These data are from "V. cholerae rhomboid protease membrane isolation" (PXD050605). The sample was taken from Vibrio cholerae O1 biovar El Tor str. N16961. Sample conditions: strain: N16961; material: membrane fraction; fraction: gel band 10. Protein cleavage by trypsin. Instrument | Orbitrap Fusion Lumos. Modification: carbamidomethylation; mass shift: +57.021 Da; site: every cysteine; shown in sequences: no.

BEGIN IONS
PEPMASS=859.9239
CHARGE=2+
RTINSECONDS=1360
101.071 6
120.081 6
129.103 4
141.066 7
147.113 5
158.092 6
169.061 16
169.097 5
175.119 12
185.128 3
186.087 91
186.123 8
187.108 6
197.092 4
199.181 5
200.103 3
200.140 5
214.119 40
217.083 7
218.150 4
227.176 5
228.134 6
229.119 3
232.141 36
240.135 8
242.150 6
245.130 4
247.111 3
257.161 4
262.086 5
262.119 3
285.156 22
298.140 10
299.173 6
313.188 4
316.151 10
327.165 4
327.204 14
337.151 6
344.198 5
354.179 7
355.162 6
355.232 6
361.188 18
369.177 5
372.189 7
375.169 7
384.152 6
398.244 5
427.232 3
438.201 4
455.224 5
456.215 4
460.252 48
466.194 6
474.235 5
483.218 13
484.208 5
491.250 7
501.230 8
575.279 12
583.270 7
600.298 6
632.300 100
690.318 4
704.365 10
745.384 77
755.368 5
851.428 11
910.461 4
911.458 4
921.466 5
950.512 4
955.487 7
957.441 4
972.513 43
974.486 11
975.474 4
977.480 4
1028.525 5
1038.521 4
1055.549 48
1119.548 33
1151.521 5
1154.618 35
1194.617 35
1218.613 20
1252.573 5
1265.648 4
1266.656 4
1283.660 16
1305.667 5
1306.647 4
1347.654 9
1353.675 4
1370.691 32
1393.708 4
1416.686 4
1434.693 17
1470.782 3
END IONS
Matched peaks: a2 = 158.092 | b2-NH3 = 169.061 | int(VS-H2O) = 169.097 | y1 = 175.119 | b2 = 186.087 | int(NV-CO) = 186.123 | int(VS) = 187.108 | int(NL-CO) = 200.140 | int(NV) = 214.119 | int(SE) = 217.083 | int(NL) = 228.134 | int(EV) = 229.119 | y2 = 232.141 | int(VM(+15.99)) = 247.111 | a3 = 257.161 | int(M(+15.99)N) = 262.086 | b3 = 285.156 | int(VSE-H2O) = 298.140 | int(VSE) = 316.151 | b4-H2O = 354.179 | b4-NH3 = 355.162 | b4 = 372.189 | int(M(+15.99)NL) = 375.169 | y4 = 460.252 | int(VM(+15.99)NL) = 474.235 | b5-H2O = 483.218 | b5-NH3 = 484.208 | b5 = 501.230 | y5 = 575.279 | b6-NH3 = 583.270 | b6 = 600.298 | y6 = 632.300 | y7 = 745.384 | b9-CH4SO = 910.461 | b9-CH4SO isotope = 911.458 | y9-NH3 = 955.487 | b9-NH3 = 957.441 | y9 = 972.513 | y10-CH4SO = 1055.549 | y10 = 1119.548 | y11-CH4SO = 1154.618 | y11 = 1218.613 | y12-CH4SO = 1283.660 | y12 = 1347.654 | y13-CH4SO = 1370.691 | y13-H2O = 1416.686 | y13 = 1434.693
Candidates, best first:
* ANVSEVM(+15.99)NLIGDVEGR (prob. 99%)
Chemical formula: C70H119N21O27S
Matched intensity: 73%
Backbone bonds with an ion: 12 of 15
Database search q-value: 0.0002
Protein: Ribose-phosphate pyrophosphokinase (prs, Q9KQ22)
Observed mass: 1717.833 Da
Order not fixed by the main ion series: A1-N2, N8-L9, V13-E14
Probable second peptide in the scan: ILQLTDDGFENDVIK [z=2] - y1 = 147.113 | b2 = 227.176 | b3 = 355.232 | y8 = 921.466 | y10 = 1151.521 | y11 = 1252.573